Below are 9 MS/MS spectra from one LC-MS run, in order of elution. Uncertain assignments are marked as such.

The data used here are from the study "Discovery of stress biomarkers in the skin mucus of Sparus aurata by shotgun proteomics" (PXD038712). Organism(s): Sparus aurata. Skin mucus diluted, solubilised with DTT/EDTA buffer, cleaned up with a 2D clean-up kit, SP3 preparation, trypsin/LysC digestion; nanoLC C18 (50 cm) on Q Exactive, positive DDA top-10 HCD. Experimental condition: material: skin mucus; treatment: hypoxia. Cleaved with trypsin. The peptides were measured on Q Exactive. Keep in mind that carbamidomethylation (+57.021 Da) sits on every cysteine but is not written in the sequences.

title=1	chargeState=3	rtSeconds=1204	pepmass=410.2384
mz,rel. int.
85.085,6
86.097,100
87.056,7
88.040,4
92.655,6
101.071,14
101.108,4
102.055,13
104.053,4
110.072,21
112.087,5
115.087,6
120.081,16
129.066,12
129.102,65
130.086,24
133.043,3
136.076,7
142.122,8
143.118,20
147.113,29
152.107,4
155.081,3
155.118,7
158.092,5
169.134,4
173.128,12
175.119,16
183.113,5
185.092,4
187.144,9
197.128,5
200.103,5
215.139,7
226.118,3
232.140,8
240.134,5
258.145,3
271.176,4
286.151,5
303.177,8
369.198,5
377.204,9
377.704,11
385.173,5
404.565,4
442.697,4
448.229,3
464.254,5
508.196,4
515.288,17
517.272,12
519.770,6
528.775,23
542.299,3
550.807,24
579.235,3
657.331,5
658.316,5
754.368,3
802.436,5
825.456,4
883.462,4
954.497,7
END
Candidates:
- KAGAVIREAGEK | 90%
Fragment annotation: [(86.097, "imm(L/I)"), (129.102, "y1-H2O"), (147.113, "y1"), (550.807, "y11++"), (130.086, "y1-NH3"), (515.288, "y10++"), (120.081, "b3-H2O++"), (102.055, "imm(E)"), (183.113, "b2-NH3"), (200.103, "int. AGA"), (112.087, "imm(R-NH3)"), (802.436, "y7"), (240.134, "b3-NH3"), (404.565, "parent-NH3+++"), (101.108, "a1"), (542.299, "y11-NH3++"), (258.145, "y2-H2O")]

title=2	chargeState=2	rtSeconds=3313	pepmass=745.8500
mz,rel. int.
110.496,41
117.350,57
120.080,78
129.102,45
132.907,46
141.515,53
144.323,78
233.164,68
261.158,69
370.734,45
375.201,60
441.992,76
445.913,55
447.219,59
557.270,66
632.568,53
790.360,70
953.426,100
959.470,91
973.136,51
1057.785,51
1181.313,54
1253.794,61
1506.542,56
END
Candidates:
- LFNYYGSAQGENK | 90%
Fragment annotation: [(953.426, "y9"), (120.080, "imm(F)"), (790.360, "y8"), (261.158, "b2"), (233.164, "a2"), (557.270, "y5-H2O"), (375.201, "b3"), (447.219, "y4"), (129.102, "y1-H2O")]

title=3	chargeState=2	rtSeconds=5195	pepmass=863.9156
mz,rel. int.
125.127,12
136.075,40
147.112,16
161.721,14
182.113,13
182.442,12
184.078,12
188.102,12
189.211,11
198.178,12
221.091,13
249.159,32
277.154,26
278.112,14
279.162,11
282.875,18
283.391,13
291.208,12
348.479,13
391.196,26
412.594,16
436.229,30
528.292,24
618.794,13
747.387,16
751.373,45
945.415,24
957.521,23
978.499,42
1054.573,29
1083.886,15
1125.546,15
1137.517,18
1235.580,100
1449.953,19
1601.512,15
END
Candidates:
- IYNTPCGAVSIDFNR | 90%
Fragment annotation: [(1235.580, "y11"), (751.373, "y6"), (978.499, "y9"), (136.075, "imm(Y)"), (249.159, "a2"), (436.229, "y3"), (391.196, "b3"), (277.154, "b2"), (278.112, "int. YN")]

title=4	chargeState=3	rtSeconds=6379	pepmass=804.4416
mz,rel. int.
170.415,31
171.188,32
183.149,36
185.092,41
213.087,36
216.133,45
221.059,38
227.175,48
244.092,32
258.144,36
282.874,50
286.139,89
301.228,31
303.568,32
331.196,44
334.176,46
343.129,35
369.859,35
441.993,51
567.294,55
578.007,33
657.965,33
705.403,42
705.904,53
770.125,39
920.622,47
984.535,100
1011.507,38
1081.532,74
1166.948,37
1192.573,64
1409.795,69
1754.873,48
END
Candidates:
- DPETGLYILPLSKPQSPTVVEK | 60%
Fragment annotation: [(984.535, "y9"), (286.139, "int. SPT"), (1409.795, "y13"), (705.904, "y13++ M+1"), (334.176, "int. GLY"), (705.403, "y13++"), (185.092, "a2"), (213.087, "b2"), (258.144, "y2-H2O")]

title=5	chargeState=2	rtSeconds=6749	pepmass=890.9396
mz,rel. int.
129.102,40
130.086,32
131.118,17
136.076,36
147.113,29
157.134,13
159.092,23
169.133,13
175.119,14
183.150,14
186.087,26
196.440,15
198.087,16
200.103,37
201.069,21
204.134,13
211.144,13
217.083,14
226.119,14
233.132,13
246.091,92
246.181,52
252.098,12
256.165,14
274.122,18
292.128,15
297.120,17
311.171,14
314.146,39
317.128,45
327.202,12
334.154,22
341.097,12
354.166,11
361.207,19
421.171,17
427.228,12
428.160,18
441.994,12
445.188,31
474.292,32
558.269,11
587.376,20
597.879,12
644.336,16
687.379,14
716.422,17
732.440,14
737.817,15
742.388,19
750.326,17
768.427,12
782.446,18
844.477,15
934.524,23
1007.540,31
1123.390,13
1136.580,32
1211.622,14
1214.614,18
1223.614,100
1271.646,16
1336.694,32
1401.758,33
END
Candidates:
- MNAQLSEYQELLDVK | 99%
Fragment annotation: [(1223.614, "y10"), (246.091, "b2"), (246.181, "y2"), (317.128, "b3"), (129.102, "y1-H2O"), (314.146, "int. NAQ"), (200.103, "int. AQ"), (136.076, "imm(Y)"), (1136.580, "y9"), (474.292, "y4"), (1336.694, "y11"), (130.086, "y1-NH3"), (1007.540, "y8"), (445.188, "b4"), (147.113, "y1"), (186.087, "int. NA"), (587.376, "y5"), (361.207, "y3"), (428.160, "b4-NH3"), (716.422, "y6"), (421.171, "int. EYQ"), (844.477, "y7"), (292.128, "int. YQ"), (217.083, "int. SE"), (427.228, "int. NAQL"), (558.269, "b5")]

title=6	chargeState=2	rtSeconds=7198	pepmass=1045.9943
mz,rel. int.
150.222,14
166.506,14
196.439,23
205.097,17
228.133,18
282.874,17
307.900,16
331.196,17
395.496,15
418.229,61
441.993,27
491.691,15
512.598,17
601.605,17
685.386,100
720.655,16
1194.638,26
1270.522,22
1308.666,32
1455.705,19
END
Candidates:
- FGESTGGFNFSFQPGISPSK | 90%
Fragment annotation: [(685.386, "y7"), (418.229, "y4"), (1308.666, "y12"), (331.196, "y3"), (205.097, "b2")]

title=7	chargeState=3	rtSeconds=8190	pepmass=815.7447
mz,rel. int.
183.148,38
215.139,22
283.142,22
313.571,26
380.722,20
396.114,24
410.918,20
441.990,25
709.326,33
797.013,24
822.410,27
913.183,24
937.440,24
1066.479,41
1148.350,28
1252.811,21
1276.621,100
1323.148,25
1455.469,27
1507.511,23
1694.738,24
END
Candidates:
- AAAETLSVPSELPIEDLCSLSSR | 60%
Fragment annotation: [(1276.621, "y11"), (1066.479, "y9"), (709.326, "y6"), (822.410, "y7"), (937.440, "y8")]

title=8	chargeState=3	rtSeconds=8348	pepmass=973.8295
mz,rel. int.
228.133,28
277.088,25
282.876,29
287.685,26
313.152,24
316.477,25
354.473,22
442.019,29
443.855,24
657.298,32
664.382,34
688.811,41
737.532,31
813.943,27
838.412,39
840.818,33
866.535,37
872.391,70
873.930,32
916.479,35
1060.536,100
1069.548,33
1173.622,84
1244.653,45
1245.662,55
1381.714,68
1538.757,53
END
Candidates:
- TCRLEPDQPQSIIHALGSSLEANLNR | 60%
Fragment annotation: [(1060.536, "y10"), (1173.622, "y11"), (872.391, "b7"), (1381.714, "y13"), (1245.662, "y12 M+1"), (1538.757, "b13"), (1244.653, "y12"), (838.412, "b14++"), (916.479, "y8"), (873.930, "b15++"), (228.133, "int. NL"), (313.152, "int. PQS")]

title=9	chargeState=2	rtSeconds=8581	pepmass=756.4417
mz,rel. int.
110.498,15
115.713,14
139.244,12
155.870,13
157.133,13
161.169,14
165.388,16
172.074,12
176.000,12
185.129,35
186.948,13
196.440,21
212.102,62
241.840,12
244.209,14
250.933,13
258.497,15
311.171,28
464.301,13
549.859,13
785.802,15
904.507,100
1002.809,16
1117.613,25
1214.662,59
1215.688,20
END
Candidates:
- ALIPNVPFQMLLR | 90%
Fragment annotation: [(904.507, "y7"), (1214.662, "y10"), (185.129, "b2"), (311.171, "int. PNV"), (1117.613, "y9"), (157.133, "a2")]